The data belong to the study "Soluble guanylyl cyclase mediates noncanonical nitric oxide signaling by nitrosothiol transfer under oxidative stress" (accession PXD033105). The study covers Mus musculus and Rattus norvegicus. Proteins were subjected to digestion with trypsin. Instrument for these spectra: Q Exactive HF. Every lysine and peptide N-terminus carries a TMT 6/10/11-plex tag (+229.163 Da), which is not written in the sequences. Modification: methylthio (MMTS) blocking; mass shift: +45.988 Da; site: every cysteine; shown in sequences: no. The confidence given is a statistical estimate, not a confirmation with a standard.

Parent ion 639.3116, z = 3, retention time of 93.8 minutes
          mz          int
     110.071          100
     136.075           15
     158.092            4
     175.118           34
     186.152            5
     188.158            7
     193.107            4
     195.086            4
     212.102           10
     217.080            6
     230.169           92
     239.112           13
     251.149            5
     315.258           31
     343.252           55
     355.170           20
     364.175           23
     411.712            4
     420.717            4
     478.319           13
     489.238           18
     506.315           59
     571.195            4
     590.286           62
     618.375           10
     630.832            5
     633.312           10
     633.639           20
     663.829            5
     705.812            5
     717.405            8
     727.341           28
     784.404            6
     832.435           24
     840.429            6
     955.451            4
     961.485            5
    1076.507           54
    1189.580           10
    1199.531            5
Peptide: LYPNDEDIHTANER
Chance of being right: 99%
Mods: only the fixed ones
Mass error: -7.6 ppm
Share of listed intensity explained: 94%
Backbone bonds with an ion: 10 of 13
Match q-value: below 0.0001
Measured neutral mass: 1914.913 Da
Peak identities:
110.071  Imm-H
230.169  whole tag
590.286  y5
506.315  b2
343.252  b1
1076.507  b7
175.118  y1
315.258  a1
727.341  y6
832.435  b5
364.175  y6^2
633.639  prec-NH3^3
355.170  y6-H2O^2
489.238  y4
136.075  Imm-Y
478.319  a2
239.112  int. HT
212.102  int. PN
633.312  prec-H2O^3
1189.580  b8
717.405  b4
840.429  y7
251.149  int. IH
663.829  b9^2
705.812  y12^2
1199.531  y10
961.485  b6
571.195  int. PNDED
158.092  y1-NH3
420.717  y7^2
955.451  y8
411.712  y7-H2O^2